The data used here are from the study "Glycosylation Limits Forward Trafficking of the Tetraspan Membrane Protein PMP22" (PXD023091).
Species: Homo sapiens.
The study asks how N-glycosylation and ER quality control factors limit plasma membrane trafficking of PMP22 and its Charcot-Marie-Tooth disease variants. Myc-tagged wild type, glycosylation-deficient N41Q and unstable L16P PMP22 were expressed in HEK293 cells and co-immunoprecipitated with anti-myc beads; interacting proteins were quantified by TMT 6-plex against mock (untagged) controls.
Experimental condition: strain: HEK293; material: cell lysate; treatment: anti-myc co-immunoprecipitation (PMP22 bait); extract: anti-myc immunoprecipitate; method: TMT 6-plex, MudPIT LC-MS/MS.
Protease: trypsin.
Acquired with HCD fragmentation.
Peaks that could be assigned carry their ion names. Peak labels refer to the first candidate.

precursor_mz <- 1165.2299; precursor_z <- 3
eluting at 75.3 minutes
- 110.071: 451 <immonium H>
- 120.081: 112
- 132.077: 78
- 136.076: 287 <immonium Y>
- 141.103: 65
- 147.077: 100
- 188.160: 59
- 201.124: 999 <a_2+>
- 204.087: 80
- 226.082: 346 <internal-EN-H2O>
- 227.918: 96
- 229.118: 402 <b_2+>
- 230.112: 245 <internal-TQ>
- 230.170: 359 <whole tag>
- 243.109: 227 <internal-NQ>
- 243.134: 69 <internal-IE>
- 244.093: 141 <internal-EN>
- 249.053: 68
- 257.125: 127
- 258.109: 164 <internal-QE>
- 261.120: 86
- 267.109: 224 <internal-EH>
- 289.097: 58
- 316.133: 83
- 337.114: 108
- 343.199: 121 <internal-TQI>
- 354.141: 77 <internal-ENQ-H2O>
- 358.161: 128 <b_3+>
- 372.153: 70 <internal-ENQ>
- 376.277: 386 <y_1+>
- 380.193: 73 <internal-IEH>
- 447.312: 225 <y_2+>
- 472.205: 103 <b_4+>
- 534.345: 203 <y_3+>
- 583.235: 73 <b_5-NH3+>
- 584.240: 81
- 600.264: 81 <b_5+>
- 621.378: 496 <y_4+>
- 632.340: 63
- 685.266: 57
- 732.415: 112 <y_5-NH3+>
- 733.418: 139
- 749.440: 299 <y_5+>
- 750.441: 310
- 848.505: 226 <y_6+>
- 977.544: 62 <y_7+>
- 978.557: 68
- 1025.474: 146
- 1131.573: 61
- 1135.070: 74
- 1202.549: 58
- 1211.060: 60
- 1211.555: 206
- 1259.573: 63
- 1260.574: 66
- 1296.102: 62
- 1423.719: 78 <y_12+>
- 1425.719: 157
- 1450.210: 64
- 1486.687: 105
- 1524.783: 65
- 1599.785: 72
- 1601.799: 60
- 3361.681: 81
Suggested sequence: DIENQYETQITQIEHEVSSSGQEVQSSAK(+229.16) - 90%
Mods: a TMT 6/10/11-plex tag on K29
Calculated monoisotopic mass: 3492.6695 Da
Precursor mass error: -0.5 ppm
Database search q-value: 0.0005
Protein match: Keratin, type I cytoskeletal 9 (KRT9, P35527)
Location: 340-368
Taxon: Homo sapiens
Measured neutral mass: 3492.668 Da
Order not fixed by the main ion series: D1-I2, Y6-V17, S18-Q22